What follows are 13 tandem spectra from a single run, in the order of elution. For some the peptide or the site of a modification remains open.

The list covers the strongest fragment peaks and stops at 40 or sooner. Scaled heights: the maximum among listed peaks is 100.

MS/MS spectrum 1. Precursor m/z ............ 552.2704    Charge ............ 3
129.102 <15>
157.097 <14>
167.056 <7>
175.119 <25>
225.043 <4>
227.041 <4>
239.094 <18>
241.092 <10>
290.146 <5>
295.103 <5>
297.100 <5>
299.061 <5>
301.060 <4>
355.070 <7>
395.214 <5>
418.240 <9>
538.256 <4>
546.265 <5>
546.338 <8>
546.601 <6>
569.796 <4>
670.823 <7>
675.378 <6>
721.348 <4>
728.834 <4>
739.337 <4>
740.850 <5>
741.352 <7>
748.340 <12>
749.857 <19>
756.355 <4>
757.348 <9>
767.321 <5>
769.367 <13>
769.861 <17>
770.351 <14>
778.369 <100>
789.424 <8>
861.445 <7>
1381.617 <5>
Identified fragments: y1 +R = 175.119 | y2 +D = 290.146 | y3 +K = 418.240 | y4 +K = 546.338 | y5 +E = 675.378 | y6 +N = 789.424 | y6^2+ = 395.214 | y9^2+ +VE(na)V = 569.796 | y11^2+ +SD = 670.823 | y12^2+ +T = 721.348 | y13^2+ +G = 749.857 | y14^2+ +G = 778.369 | b2 +VG = 157.097 | b8 = 767.321 | b14^2+ = 740.850 | y13-17^2+ = 741.352 | y14-18^2+ = 769.367 | y14-17^2+ = 769.861 | a2 = 129.102 | prec-18^3+ = 546.265 | prec-17^3+ = 546.601
Sequence: VGGTSDVEVNEKKDR + a sodium ion in place of a proton (+21.982 Da) (site open) 90%

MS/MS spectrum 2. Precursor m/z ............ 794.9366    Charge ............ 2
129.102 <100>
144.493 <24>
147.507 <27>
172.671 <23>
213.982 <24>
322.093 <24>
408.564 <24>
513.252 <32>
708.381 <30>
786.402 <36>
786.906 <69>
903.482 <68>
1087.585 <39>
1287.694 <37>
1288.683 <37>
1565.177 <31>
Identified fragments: y5 = 513.252 | y8 +VYK = 903.482 | y10 +AI = 1087.585 | y12 +AE = 1287.694 | y13^2+ +K = 708.381 | y7-18 = 786.402
Sequence: TAKAEAIVYKHGSGR via the M+1 peak 90%
Elemental formula: C69H114N22O21

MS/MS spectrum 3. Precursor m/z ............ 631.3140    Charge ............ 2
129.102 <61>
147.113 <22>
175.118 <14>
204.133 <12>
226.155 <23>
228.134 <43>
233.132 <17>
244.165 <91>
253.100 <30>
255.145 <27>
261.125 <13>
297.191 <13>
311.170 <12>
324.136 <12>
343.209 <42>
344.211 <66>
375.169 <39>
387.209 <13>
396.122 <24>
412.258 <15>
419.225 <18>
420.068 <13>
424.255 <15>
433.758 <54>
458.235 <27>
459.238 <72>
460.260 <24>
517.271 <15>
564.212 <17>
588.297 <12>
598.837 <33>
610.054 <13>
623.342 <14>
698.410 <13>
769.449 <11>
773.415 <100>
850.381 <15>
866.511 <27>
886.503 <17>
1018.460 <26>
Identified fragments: y1 +K = 147.113 | y2 +P = 244.165 | y4 +PA = 412.258 | y7 +KSA = 698.410 | y8 +A = 769.449 | y9 +P = 866.511 | y9^2+ = 433.758 | b3 +M(ox)PE(na) = 396.122 | b5 +PA = 564.212 | b8 +KSA = 850.381 | b10 +PA = 1018.460 | y1-18 = 129.102 | y2-18 = 226.155 | y3-18 = 297.191
Sequence: M(ox)PEPAKSAPAPK and a sodium ion in place of a proton (+21.982 Da), position not fixed by the fragments 90%

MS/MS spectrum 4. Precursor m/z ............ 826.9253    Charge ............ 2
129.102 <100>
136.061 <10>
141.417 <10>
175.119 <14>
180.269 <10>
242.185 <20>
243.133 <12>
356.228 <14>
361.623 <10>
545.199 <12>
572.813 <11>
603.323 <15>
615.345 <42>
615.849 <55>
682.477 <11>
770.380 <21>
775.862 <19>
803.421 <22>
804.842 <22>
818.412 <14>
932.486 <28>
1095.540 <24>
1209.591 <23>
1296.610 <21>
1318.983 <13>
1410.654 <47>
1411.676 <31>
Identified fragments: y1 +R = 175.119 | y5 = 603.323 | y7 +SI = 803.421 | y8 +E = 932.486 | y9 +Y = 1095.540 | y10 +N = 1209.591 | y11 +S = 1296.610 | y12 +N = 1410.654 | b2 +LK = 242.185 | b3 +N = 356.228
Sequence: LKNSNYESIQQTAR via the M+1 peak 99%
Elemental formula: C69H114N22O25

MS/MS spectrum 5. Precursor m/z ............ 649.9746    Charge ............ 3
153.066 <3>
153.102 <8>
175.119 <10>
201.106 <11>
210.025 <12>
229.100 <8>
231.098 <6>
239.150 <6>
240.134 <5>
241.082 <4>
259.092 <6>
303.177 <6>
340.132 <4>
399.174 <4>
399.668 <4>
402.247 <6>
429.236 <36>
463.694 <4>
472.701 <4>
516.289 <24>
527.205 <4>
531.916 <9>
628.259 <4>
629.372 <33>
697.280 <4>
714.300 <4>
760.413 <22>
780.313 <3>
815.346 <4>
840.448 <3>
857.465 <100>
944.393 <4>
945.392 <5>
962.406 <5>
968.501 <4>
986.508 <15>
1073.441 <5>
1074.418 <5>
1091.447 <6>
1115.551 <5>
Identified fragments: y1 +R = 175.119 | y2 +Q = 303.177 | y3 +V = 402.247 | y4 +N = 516.289 | y5 +L = 629.372 | y6 +M = 760.413 | y7 +P = 857.465 | y7^2+ = 429.236 | y8 +E = 986.508 | y9 +E = 1115.551 | b9 = 962.406 | b10 +E = 1091.447 | y8-18 = 968.501 | b2-18 = 239.150 | b2-17 = 240.134 | b5-17 = 527.205 | b6-17 = 628.259 | b7-18 = 714.300 | b8-18 = 815.346 | b9-18 = 944.393 | b9-18^2+ = 472.701 | b10-18 = 1073.441 | b10-17 = 1074.418 | internal-PM-28 = 201.106 | internal-PM = 229.100 | internal-TE = 231.098 | internal-EE-18 = 241.082 | internal-EE = 259.092 | b9-18 M+1 = 945.392
Sequence: QKN(deam)GDTSTEEPMLNVQR 95%
Elemental formula: C78H130N24O32S

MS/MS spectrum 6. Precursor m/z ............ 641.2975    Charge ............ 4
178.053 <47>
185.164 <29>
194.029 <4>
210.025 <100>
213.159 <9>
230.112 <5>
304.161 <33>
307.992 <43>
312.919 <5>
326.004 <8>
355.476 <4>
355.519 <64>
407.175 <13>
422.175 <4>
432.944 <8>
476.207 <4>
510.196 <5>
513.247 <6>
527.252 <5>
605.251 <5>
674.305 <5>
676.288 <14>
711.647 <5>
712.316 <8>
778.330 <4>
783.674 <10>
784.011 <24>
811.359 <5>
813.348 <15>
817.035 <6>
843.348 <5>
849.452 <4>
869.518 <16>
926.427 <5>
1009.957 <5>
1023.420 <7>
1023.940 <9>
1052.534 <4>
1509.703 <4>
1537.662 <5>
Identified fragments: y2 +ER = 304.161 | y4 +GD = 476.207 | y5 +E = 605.251 | y6 +A = 676.288 | y7 +H = 813.348 | y7^2+ = 407.175 | y8 +I = 926.427 | y17^2+ = 1009.957 | y18^3+ +N = 711.647 | y20^3+ +SE = 783.674 | b2 +IV = 213.159 | a2 = 185.164 | y20^3+ M+1 = 784.011
Sequence: IVSENPQREAC(cam)SYTIHAEGDER via the M+1 peak 85%
Elemental formula: C105H165N33O40S

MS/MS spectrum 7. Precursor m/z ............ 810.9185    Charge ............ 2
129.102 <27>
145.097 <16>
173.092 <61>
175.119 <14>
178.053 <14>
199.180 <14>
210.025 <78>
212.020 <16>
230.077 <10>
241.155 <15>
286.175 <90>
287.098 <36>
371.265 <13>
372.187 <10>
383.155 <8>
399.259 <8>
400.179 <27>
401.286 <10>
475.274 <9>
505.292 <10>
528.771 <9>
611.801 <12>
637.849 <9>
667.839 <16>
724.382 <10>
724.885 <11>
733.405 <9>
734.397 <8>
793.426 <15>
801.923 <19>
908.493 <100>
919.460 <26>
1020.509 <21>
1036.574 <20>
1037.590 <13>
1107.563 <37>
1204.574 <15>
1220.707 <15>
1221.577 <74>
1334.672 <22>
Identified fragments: y4 = 505.292 | y6 +EV = 733.405 | y8 +GE = 919.460 | y9 +T = 1020.509 | y11 +NS = 1221.577 | y12 +I = 1334.672 | y12^2+ = 667.839 | y13^2+ +L = 724.382 | b2 +TA = 173.092 | b3 +L = 286.175 | b4 +I = 399.259 | y1-18 = 129.102 | y11-17 = 1204.574 | a2 = 145.097 | a4 = 371.265 | y13^2+ M+1 = 724.885
Sequence: TALINSTGEEVAMRK via the M+1 peak 90%
Elemental formula: C67H118N20O24S

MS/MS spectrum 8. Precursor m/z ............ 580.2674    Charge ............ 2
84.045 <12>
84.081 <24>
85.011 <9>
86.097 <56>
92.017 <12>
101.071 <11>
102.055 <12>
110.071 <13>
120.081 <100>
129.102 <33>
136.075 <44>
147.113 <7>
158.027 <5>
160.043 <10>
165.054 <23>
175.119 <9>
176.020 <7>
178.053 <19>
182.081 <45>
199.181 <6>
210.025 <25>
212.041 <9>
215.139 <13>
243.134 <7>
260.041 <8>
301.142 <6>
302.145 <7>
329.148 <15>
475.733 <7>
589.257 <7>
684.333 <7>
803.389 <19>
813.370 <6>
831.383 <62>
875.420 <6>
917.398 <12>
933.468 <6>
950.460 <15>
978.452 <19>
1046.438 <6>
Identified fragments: y1 +Y = 182.081 | y2 +F = 329.148 | y7 = 917.398 | y8 +E = 1046.438 | b2 +LE = 243.134 | b7 = 831.383 | b8 +F = 978.452 | b6-18 = 684.333 | b7-18 = 813.370 | a2 = 215.139 | a7 = 803.389 | a8 = 950.460 | immonium E-18 = 84.045 | immonium L/I = 86.097 | immonium E = 102.055 | immonium F = 120.081 | immonium Y = 136.075
Sequence: LEERSSEFY 98%
Elemental formula: C51H74N12O19
Specificity: one end was not made by the enzyme

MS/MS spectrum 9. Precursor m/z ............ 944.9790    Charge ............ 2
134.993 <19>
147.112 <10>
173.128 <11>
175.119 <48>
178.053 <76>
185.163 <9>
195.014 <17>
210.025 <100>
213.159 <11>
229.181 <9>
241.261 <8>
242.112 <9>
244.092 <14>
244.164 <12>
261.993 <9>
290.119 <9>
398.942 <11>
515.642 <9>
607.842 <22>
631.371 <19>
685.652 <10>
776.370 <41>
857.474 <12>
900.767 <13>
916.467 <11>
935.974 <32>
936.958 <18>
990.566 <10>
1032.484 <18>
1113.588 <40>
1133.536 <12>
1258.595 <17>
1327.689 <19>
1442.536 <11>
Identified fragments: y1 +R = 175.119 | y5 = 631.371 | y7 +PE = 857.474 | y10 +AGQ = 1113.588 | y12 +VD = 1327.689 | b8 = 776.370 | b11 +AGQ = 1032.484 | b13 +PE = 1258.595 | prec-18^2+ = 935.974 | internal-DAG = 244.092
Sequence: SGFGGRVDAGQPELLTER 90%
Elemental formula: C80H129N25O28
Specificity: one end was not made by the enzyme

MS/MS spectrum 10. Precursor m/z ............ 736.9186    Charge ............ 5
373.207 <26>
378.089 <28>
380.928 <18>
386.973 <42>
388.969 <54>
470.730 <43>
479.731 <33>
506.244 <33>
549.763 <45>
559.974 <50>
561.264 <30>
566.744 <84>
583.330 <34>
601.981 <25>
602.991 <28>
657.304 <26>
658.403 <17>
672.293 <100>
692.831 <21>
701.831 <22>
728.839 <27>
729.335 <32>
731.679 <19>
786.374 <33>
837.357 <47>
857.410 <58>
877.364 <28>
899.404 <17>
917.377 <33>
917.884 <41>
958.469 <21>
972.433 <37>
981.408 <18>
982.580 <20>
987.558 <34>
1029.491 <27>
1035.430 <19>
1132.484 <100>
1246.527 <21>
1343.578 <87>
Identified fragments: y6 = 877.364 | y8 +GT = 1035.430 | y9 +P = 1132.484 | y9^2+ = 566.744 | y10 +N = 1246.527 | y11 +P = 1343.578 | y11^2+ = 672.293 | y12^2+ +L = 728.839 | y14^2+ +GC(cam) = 837.357 | y15^2+ +C(cam) = 917.377 | y17^2+ +GA = 981.408 | b5 = 561.264 | b8 +PGA = 786.374 | b9 +A = 857.410 | b10^2+ +T = 479.731 | b11 +A = 1029.491 | b16^2+ = 701.831 | b10-18^2+ = 470.730 | b11-18^2+ = 506.244 | b12-18^2+ = 549.763 | b15-18^2+ = 657.304 | b16-18^2+ = 692.831 | internal-C(cam)GC(cam) = 378.089 | y12^2+ M+1 = 729.335 | y15^2+ M+1 = 917.884
Sequence: SSERTPGAATASASGAAEDGAC(cam)GC(cam)LPNPGTFEEC(cam)HR via the M+2 peak 90%
Elemental formula: C146H228N48O58S3

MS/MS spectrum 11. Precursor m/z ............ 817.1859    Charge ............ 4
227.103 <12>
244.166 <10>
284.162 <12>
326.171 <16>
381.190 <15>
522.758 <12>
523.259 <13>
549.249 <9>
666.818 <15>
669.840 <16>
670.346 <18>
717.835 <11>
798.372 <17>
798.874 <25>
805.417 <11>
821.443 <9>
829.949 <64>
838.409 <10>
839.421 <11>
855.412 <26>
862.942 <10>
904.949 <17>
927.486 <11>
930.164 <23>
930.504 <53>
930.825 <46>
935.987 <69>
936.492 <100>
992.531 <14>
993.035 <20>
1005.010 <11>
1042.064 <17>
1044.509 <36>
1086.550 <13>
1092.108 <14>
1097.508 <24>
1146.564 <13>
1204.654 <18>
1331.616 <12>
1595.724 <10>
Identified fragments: y14^2+ = 829.949 | y16^2+ +PD = 935.987 | y17^2+ +L = 992.531 | y18^2+ +V = 1042.064 | y21^2+ +PEV = 1204.654 | y24^3+ +PPW = 930.164 | b7 = 670.346 | y8-17 = 930.504 | y14-17^2+ = 821.443 | y16-17^2+ = 927.486 | b3-18 = 284.162 | b8-18 = 838.409 | internal-PEV = 326.171 | internal-PPW = 381.190 | y16^2+ M+1 = 936.492 | y17^2+ M+1 = 993.035
Sequence: TSLSSPPWPEVVLPDPVEETRHHAEVVKK via the M+2 peak 90%
Elemental formula: C147H231N39O45

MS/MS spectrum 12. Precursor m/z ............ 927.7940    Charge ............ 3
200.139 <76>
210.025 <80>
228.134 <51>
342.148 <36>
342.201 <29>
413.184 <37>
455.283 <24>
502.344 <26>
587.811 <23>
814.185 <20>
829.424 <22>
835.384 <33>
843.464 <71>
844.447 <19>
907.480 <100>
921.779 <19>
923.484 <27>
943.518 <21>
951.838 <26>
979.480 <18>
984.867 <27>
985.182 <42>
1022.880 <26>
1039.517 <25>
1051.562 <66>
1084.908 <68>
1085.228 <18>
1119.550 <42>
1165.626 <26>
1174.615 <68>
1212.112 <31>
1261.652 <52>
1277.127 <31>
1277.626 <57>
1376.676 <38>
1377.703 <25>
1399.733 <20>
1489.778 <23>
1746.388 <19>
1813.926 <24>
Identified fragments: y4 = 502.344 | y7 +PED = 843.464 | y10 +PSF = 1174.615 | y10^2+ = 587.811 | y11 +S = 1261.652 | y12 +D = 1376.676 | y13 +L = 1489.778 | y16 +PNL = 1813.926 | y16^2+ = 907.480 | y18^2+ +TY = 1039.517 | y19^2+ +C(cam) = 1119.550 | y22^2+ +MAL = 1277.127 | b2 +QV = 228.134 | b3-17 = 342.148 | b4-17 = 413.184 | a2 = 200.139 | prec-17^3+ = 921.779 | internal-LLD = 342.201 | y22^2+ M+1 = 1277.626
Sequence: QVMALC(cam)TYPNLLDSPSFPEDAKKR via the M+1 peak 75%; Q(deam)VMALC(cam)TYPNLLDSPSFPEDAKKR 15%
Either deamidation, or the instrument picked a heavier isotope.

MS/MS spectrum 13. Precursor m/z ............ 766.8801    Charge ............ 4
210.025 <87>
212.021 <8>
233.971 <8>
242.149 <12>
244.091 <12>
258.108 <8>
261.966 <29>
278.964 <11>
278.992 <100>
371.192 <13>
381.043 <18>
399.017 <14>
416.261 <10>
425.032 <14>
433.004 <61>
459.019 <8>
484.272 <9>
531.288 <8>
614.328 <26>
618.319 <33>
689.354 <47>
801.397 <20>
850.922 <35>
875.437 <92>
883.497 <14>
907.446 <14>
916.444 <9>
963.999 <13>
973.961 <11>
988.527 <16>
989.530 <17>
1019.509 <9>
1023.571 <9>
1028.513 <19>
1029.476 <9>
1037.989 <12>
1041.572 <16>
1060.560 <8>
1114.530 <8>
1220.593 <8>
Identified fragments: y3 +QIR = 416.261 | y4 +D = 531.288 | y5 +S = 618.319 | y6 +A = 689.354 | y7 +W = 875.437 | y8 +I = 988.527 | b14^2+ = 801.397 | b15^2+ +V = 850.922 | b16^2+ +M = 916.444 | b18^2+ +NE = 1037.989 | b16-18^2+ = 907.446 | b18-17^2+ = 1029.476 | y8 M+1 = 989.530
Sequence: VNTLSKELHSEFSEVMNEIWASDQIR via the M+2 peak 90%
Elemental formula: C133H208N36O45S

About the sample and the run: The study's record names Homo sapiens and Mus musculus. Digestion of the proteins employed trypsin. Data acquired on Q Exactive.